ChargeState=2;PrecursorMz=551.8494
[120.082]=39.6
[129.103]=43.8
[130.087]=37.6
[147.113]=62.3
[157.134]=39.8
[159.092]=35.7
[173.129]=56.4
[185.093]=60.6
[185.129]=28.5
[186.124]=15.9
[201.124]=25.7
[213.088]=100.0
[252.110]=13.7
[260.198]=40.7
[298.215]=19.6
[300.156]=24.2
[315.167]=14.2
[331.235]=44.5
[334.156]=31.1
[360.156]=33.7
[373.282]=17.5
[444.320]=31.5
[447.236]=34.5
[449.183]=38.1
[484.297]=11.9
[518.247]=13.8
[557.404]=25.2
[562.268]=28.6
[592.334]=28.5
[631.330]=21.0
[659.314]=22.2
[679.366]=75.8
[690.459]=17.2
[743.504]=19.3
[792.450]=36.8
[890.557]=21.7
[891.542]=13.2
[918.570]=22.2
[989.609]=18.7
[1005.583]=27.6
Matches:
- IADLFAVLLK 99%
Calculated mass: 1101.6798 Da
Precursor mass error: +4.0 ppm
Bonds covered: 7 of 9
Neutral mass: 1101.684 Da
Order taken from the database: F5-V7
What each peak is: 120.082 is imm. F, 129.103 is y1-H2O, 130.087 is y1-NH3, 147.113 is y1, 157.134 is a2, 185.129 is b2, 260.198 is y2, 300.156 is b3, 373.282 is y3, 690.459 is y6, 918.570 is y8, 989.609 is y9

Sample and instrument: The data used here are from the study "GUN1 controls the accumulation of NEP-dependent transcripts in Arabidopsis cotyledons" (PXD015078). The sample originates from Arabidopsis thaliana. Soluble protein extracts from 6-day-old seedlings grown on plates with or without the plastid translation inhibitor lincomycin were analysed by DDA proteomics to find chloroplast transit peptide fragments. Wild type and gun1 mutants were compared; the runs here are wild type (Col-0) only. The sample: strain: Col-0; genotype: wild type; material: seedlings (cotyledons); treatment: none (no lincomycin); time: 6 days after sowing; extract: soluble protein fraction. Proteins were digested with trypsin. The instrument in this experiment was Q Exactive.